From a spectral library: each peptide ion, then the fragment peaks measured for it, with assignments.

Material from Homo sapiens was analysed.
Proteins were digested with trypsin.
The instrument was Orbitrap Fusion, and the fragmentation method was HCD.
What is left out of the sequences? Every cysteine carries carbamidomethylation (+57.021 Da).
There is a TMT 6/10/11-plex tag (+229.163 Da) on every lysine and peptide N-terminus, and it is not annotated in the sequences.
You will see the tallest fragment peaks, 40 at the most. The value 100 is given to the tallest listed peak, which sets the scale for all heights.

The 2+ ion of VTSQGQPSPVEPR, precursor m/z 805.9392
[173.457,19]
[175.119,8] = y1+
[230.170,36] = cleaved tag
[255.145,17] = y2-NH3+
[272.171,100] = y2+
[301.243,18] = a1+
[326.171,7] = internal PVE
[329.238,36] = b1+
[430.286,14] = b2+
[510.256,6] = internal PSPVE
[517.319,9] = b3+
[597.335,9] = y5+
[617.378,6] = a4+
[645.377,15] = b4+
[702.398,13] = b5+
[728.385,9]
[728.887,9]
[776.417,7]
[781.420,36] = y7+
[783.923,7]
[784.422,7]
[784.929,8]
[790.937,6]
[791.437,6]
[796.934,11] = parent-H2O++
[797.428,31] = parent-NH3++
[802.462,14] = a6+
[830.457,67] = b6+
[966.502,17] = y9+
[1014.541,20] = b8+
[1094.562,8] = y10+
[1181.588,19] = y11+
[1210.661,11] = b10+
[1282.638,43] = y12+
[1311.709,7] = a11+
[1339.706,43] = b11+
[1381.716,13]
[1436.734,7]
[1452.745,27]
[1453.744,57]
ID confidence: 0.99

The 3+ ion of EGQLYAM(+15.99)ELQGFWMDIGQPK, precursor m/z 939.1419
[120.081,5] = imm(F)
[159.092,16] = imm(W)
[173.454,9]
[173.463,8]
[230.170,9] = cleaved tag
[277.085,5] = internal M(+15.99)E
[348.123,6] = internal AM(+15.99)E
[376.275,13] = y1+
[410.722,6]
[416.126,5]
[433.153,5] = internal WMD
[446.243,7] = internal LQGF
[472.326,5]
[473.328,100] = y2+
[519.761,8]
[544.293,8] = b3+
[584.280,8]
[601.385,6] = y3+
[657.378,17] = b4+
[658.410,40] = y4+
[733.363,22]
[771.492,10] = y5+
[792.445,5] = a5+
[820.441,29] = b5+
[867.941,5]
[886.520,18] = y6+
[891.478,27] = b6+
[899.940,5]
[1017.558,14] = y7+
[1038.515,10] = b7+
[1103.556,9] = b8-CH4SO+
[1167.553,21] = b8+
[1203.641,10] = y8+
[1216.637,6] = b9-CH4SO+
[1280.639,15] = b9+
[1344.709,5] = b10-CH4SO+
[1407.734,6] = y10+
[1408.705,14] = b10+
[1465.722,6] = b11+
[1612.783,7] = b12+
ID confidence: 0.99

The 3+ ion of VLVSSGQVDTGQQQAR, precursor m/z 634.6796
[101.071,8] = imm(Q)
[173.452,9]
[173.462,25]
[175.119,23] = y1+
[186.087,15] = internal GQ
[230.170,17] = cleaved tag
[246.156,10] = y2+
[248.181,10]
[273.119,8] = internal SGQ
[303.177,32]
[329.238,13] = b1+
[340.221,14]
[374.215,11] = y3+
[377.737,12]
[442.322,36] = b2+
[502.275,16] = y4+
[541.391,49] = b3+
[601.812,17]
[602.824,8]
[610.412,12] = b4-H2O+
[628.423,39] = b4+
[630.332,14] = y5+
[687.353,52] = y6+
[697.448,9] = b5-H2O+
[715.455,29] = b5+
[729.374,9]
[754.169,9]
[772.480,29] = b6+
[773.472,9]
[788.400,51] = y7+
[789.502,12]
[872.542,13] = a7+
[885.416,16] = y8-H2O+
[900.536,74] = b7+
[903.428,100] = y8+
[963.485,17]
[964.491,32]
[1002.497,34] = y9+
[1109.533,10]
[1113.546,8]
ID confidence: 0.99